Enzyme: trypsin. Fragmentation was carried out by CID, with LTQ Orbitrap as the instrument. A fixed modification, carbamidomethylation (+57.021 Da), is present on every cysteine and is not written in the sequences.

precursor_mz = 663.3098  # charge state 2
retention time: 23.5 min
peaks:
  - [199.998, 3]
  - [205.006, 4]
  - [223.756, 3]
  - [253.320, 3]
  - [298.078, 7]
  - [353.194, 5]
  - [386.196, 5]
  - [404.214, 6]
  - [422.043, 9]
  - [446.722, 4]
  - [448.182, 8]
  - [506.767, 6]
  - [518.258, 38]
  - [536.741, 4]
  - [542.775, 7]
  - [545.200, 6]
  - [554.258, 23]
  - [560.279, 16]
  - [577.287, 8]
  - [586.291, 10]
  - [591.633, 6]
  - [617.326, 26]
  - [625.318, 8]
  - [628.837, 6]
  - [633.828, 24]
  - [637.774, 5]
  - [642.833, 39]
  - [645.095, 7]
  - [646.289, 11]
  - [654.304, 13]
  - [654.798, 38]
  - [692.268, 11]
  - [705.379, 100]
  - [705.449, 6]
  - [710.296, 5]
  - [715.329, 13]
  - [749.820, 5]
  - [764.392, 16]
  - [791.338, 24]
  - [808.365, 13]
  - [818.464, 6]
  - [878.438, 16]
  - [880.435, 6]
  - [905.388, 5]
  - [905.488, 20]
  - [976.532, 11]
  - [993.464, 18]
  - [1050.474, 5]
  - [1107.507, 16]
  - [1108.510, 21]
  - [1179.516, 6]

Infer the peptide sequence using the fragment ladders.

From precursor m/z 663.3098 and charge 2+, the neutral mass comes to 1324.605 Da.

y series, read from the C-terminus, starting from water plus a proton (19.018):
y 404.214: +385.196 = a gap, not read here
y 518.258: +114.044 = N
y 617.326: +99.068 = V
y 764.392: +147.066 = F
y 878.438: +114.046 = N
y 993.464: +115.026 = D
y 1107.507: +114.043 = N
MH+ minus the last y ion: 218.11 = a gap that may be A + F (this step gives no order)

The b ions, taken from the N-terminus, build up from a proton (1.007):
b 448.182: +447.175 = a gap, not read here
b 808.365: +360.183 = a gap, not read here
b 1050.474: +242.109 = a gap that may be E + L/I, or N + Q (this step gives no order)
b 1179.516: +129.042 = E
From the final b ion to the whole peptide (MH+ minus water): 128.09 = K

Across the two ladders, b 1050.474 to the complement of y 404.214: 128.07 = Q

Together the steps give <218.11>NDNFVNQEK, with each open stretch written as its mass.

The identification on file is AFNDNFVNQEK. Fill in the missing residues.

218.11: AF, 218.106 by calculation
Calculated mass 1324.605 Da; observed 1324.605 Da.

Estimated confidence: high
Peak identities: 404.21 = y3, 448.18 = b4, 518.26 = y4, 545.20 = b5-17, 554.26 = y9^2, 617.33 = y5, 654.30 = prec-18^2, 654.80 = prec-17^2, 692.27 = b6-17, 764.39 = y6, 791.34 = b7-17, 808.37 = b7, 878.44 = y7, 905.39 = b8-17, 993.46 = y8, 1050.47 = b9, 1107.51 = y9, 1108.51 = y9 iso1, 1179.52 = b10